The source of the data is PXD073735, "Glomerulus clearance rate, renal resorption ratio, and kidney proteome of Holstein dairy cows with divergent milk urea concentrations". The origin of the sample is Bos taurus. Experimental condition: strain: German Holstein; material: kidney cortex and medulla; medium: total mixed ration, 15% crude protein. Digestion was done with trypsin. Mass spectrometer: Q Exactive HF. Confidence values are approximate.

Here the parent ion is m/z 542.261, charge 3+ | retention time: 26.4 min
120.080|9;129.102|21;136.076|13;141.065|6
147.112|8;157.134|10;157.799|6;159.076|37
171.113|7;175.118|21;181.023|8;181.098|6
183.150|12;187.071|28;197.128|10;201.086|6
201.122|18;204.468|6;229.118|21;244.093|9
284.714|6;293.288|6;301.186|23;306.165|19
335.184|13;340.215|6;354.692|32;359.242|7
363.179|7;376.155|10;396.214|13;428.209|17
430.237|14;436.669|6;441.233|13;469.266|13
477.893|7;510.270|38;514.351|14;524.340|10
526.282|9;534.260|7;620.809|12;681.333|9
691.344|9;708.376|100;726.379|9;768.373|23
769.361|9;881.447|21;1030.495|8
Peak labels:
* 175.12 = y(1)
* 430.24 = y(4)
* 681.33 = y(7)
* 768.37 = y(8)
* 881.45 = y(9)
* 441.23 = y(9)^2+
* 526.28 = y(11)^2+
* 691.34 = y(15)^2+
* 187.07 = b(2)
* 244.09 = b(3)
* 159.08 = a(2)
Best match: DAGSGDAAVLSGGHPSAR (fairly high, 90%)
Mods: none | Formula: C65H105N23O26 | Matched intensity: 26% | Bonds covered: 8 of 17 | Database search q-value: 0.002 | Neutral mass: 1623.761 Da